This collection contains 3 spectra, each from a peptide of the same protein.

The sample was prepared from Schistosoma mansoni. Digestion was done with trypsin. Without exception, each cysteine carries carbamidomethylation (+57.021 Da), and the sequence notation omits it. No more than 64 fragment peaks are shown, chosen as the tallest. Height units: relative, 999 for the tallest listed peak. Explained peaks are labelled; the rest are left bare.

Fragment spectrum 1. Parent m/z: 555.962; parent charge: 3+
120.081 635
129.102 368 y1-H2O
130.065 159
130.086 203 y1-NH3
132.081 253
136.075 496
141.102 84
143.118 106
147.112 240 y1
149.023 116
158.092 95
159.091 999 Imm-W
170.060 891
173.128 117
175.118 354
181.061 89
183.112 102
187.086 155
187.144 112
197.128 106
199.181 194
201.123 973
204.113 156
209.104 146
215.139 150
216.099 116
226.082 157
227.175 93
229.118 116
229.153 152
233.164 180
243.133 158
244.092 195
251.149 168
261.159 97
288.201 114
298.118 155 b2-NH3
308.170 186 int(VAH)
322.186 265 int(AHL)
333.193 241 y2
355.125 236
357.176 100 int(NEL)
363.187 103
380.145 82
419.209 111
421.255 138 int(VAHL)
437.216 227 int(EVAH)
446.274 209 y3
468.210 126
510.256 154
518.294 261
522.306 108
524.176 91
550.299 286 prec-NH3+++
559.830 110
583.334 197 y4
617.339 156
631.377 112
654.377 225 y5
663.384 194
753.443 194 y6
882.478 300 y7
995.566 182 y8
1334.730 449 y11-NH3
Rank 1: WQNELLEVAHLWK (high)

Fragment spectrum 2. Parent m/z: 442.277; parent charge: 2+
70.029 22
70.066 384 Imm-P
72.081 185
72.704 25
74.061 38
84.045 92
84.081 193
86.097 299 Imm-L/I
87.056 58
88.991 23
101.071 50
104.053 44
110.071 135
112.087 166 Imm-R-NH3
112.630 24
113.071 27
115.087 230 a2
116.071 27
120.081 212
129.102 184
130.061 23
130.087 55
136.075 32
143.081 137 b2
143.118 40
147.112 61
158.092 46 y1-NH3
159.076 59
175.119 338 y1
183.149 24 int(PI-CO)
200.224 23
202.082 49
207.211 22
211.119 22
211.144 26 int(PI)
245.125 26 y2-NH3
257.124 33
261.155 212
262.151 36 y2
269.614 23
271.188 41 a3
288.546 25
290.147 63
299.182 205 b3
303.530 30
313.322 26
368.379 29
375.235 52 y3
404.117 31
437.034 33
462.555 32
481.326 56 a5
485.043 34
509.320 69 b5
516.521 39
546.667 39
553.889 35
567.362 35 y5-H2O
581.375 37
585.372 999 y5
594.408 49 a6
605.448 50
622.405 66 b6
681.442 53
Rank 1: AARPILSR (high)

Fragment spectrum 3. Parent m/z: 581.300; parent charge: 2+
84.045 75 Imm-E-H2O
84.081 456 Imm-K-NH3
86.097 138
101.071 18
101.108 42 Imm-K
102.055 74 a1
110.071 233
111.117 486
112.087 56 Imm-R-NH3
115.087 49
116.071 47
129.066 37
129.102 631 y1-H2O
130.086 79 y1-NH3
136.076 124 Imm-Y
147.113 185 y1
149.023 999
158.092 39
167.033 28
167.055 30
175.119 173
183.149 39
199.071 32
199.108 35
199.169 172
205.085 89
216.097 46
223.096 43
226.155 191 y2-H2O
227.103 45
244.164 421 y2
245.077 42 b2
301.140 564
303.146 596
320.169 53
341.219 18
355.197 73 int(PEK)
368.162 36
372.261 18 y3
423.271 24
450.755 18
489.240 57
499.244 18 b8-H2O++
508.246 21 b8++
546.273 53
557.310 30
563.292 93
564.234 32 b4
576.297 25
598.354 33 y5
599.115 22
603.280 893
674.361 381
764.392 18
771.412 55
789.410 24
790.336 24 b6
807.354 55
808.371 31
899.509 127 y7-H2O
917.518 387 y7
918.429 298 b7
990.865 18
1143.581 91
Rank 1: EDYRPEKPK (high)

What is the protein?
NADH dehydrogenase [ubiquinone] 1 alpha subcomplex subunit 6 (c4297_g1_i1, A0A146MHS2).

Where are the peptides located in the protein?
AARPILSR (6-13), WQNELLEVAHLWK (79-91), EDYRPEKPK (102-110).

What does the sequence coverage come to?
Sequence coverage is 25% (30 of 121 residues).